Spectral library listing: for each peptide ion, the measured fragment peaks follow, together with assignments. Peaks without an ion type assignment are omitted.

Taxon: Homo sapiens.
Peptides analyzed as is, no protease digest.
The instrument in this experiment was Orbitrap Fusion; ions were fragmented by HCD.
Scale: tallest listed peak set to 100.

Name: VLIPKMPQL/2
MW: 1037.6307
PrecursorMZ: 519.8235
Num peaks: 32
84.04 2 Imm-Q-NH3
84.08 12 Imm-K-NH3
86.10 46 Imm-L/I
101.07 2 Imm-Q
104.05 1 Imm-M
132.10 4 y1
185.16 42 a2
198.12 2 int PQ-CO
213.16 66 b2
226.12 14 int PQ
226.16 11 int PK
242.15 4 y2-H2O
243.13 4 y2-NH3
260.16 3 y2
326.24 25 b3
339.24 1 int IPK
340.19 6 y3-NH3
357.16 1 int MPQ
357.21 30 y3
413.75 15 y7^2
454.28 3 b8^2
470.28 5 int IPKM
488.25 7 y4
511.31 1 precursor-NH3^2
582.31 6 int PKMPQ
616.35 3 y5
682.43 2 b6
696.38 4 y6-NH3
713.40 100 y6
826.49 23 y7
907.54 3 b8
939.57 1 y8
Estimated probability: 0.99